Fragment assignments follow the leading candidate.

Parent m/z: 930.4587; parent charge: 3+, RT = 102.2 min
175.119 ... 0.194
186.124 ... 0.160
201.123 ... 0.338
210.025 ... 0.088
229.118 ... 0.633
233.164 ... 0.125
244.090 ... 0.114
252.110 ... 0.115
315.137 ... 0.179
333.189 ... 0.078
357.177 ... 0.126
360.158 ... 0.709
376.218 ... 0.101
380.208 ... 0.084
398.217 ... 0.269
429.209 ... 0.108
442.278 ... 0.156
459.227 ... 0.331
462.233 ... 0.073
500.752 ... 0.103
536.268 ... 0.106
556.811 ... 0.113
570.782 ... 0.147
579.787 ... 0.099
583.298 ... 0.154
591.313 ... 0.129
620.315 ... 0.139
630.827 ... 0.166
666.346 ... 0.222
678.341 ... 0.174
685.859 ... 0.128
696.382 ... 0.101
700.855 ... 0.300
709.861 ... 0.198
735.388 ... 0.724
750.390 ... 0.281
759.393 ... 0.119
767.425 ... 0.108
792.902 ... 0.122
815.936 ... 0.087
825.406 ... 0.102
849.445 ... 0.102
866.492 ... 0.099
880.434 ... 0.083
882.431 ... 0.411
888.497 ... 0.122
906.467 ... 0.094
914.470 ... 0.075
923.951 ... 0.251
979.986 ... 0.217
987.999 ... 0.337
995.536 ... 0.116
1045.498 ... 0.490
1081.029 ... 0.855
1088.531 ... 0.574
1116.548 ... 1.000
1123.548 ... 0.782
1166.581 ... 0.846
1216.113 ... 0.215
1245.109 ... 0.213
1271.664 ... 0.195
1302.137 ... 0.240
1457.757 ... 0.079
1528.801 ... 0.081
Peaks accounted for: y1+ +R at 175.119; y4+ +PVA at 442.278; y10++ at 556.811; y12++ +EE at 685.859; y13++ +V at 735.388; y14++ +D at 792.902; y15++ +I at 849.445; y16++ +N at 906.467; y17++ +Y at 987.999; y19++ +GE at 1081.029; y20++ +A at 1116.548; b2+ +DL at 229.118; b3+ +M at 360.158; b4+ +V at 459.227; a2+ at 201.123; internal-VAGE at 357.177
Best match: DLMVVAGEYNIDVEEGSEQRIPVAR - 90%
Mods: none | Elemental formula: C119H193N33O42S | Error: -5.7 ppm | Intensity explained: 39% | Protein match: Coagulation factor VIIi (f7i, A0ABM3D8P3)

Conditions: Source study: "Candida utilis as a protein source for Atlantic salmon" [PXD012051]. Taxon: Salmo salar. Recorded for this sample: material: blood plasma. Digestion: trypsin. MS used: Q Exactive.